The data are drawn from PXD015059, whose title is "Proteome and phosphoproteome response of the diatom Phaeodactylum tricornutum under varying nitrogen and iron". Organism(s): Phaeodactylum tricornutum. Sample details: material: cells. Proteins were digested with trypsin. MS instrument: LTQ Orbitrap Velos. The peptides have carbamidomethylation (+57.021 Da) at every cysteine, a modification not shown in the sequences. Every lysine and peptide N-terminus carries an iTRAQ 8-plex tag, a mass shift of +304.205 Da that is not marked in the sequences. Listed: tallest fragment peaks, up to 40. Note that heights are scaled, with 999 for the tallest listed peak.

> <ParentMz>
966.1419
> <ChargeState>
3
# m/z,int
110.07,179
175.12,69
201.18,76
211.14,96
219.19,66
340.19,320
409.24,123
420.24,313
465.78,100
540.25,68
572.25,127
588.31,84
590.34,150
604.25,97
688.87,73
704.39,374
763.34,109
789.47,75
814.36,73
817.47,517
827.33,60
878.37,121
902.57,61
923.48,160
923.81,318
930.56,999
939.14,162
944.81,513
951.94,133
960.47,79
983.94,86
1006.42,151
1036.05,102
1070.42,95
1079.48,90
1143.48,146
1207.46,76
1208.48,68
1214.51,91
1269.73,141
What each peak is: 175.12 is y1; 827.33 is y7; 1070.42 is y9; 604.25 is y10^2+; 983.94 is y17^2+; 420.24 is b1; 590.34 is b3; 704.39 is b4; 817.47 is b5; 930.56 is b6; 1269.73 is b9; 763.34 is y7-64; 878.37 is y8-64; 1006.42 is y9-64; 1143.48 is y10-64; 572.25 is y10-64^2+; 1214.51 is y11-64; 951.94 is y17-64^2+; 789.47 is a5; 944.81 is p-64^3+; 960.47 is p-17^3+; 211.14 is internal LP; 340.19 is internal PLE; 110.07 is imm H
Assignment: DGLNLLPLEFTTAHQDAM(+15.99)TEM(+15.99)GR [high, 90%]
PTMs: oxidation on M18 and oxidation on M21
Elemental formula: C116[13C]7H198N33[15N]O42S2
Theoretical neutral mass: 2895.4049 Da
Backbone bonds with an ion: 10 of 22
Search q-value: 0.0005
From protein: Bifunctional trehalose-6-phosphate synthase (TPS1, B7G068)
Residues: 676-698
Taxon: Phaeodactylum tricornutum
Measured neutral mass: 2895.404 Da
Residues whose order the peaks leave open: G2-L3, P7-E9, F10-A13, Q15-D16, A17-G22